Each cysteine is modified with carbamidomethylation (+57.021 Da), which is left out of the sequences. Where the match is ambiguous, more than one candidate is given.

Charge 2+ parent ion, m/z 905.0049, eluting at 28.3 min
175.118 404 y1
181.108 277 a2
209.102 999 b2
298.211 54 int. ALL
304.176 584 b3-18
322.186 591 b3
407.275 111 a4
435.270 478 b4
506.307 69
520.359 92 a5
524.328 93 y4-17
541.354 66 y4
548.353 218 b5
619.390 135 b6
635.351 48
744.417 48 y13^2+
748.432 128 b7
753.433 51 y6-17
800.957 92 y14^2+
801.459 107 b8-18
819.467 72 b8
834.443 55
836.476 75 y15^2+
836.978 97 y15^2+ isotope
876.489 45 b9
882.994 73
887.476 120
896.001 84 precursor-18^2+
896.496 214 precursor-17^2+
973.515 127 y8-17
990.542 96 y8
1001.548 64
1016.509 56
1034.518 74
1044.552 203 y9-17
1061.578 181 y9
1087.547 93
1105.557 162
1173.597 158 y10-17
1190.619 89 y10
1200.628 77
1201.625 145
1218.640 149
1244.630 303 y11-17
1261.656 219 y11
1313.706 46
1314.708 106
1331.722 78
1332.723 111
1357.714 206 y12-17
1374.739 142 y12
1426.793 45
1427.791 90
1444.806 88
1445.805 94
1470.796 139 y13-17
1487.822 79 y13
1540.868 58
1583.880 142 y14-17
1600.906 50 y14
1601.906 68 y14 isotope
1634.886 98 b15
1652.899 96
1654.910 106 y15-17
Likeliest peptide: HALLLAEAGYTQPIRR - 99%
Modified residues: none; Calculated mass: 1808.0057 Da; Error: -5.8 ppm; Protein match: 3-hydroxyacyl-CoA dehydrogenase, NAD-binding (Fjoh_4753, A5FAL7); Organism: Flavobacterium johnsoniae; Measured neutral mass: 1807.995 Da; Stretches of unproven order: Y10-Q12, P13-R15

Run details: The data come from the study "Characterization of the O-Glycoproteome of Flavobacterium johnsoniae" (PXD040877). Source species: Flavobacterium johnsoniae UW101. Proteins were cut into peptides with trypsin. Instrument used: Orbitrap Fusion Lumos.